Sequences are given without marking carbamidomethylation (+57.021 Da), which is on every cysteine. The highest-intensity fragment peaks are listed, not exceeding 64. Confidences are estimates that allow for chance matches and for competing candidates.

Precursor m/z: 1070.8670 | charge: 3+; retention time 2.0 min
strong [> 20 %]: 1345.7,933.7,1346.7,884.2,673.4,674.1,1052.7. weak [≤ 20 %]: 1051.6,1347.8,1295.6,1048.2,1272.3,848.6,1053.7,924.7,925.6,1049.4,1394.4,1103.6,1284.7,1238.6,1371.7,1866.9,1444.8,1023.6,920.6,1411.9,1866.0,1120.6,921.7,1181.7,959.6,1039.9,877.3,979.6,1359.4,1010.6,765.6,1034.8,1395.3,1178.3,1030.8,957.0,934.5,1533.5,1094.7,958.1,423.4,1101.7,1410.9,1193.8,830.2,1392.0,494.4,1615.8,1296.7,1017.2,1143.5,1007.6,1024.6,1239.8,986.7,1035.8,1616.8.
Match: NVICDIDGVLMHDNVAVPGAAEFLTGILEK (prob. 90%)
Molecular formula: C141H228N36O45S2; Theoretical neutral mass: 3209.6101 Da; Mass error: -9.6 ppm; Matched intensity: 41%; Precursor neutral mass: 3209.579 Da
Assigned peaks:
920.6,y8
1120.6,y10
1345.7,y13
673.4,y13²⁺
1444.8,y14
830.2,b7
848.6,b15²⁺
884.2,b16²⁺
1866.0,b17
933.7,b17²⁺
1010.6,b19²⁺
1411.9,b27²⁺
1103.6,y10-NH3
1346.7,y13 M+1
1866.9,b17 M+1

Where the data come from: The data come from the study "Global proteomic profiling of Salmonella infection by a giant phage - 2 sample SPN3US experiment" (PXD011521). Peptides were produced with trypsin as the protease. Measured on LTQ Orbitrap Velos. Low-resolution MS/MS; allow 0.5 m/z on fragment masses.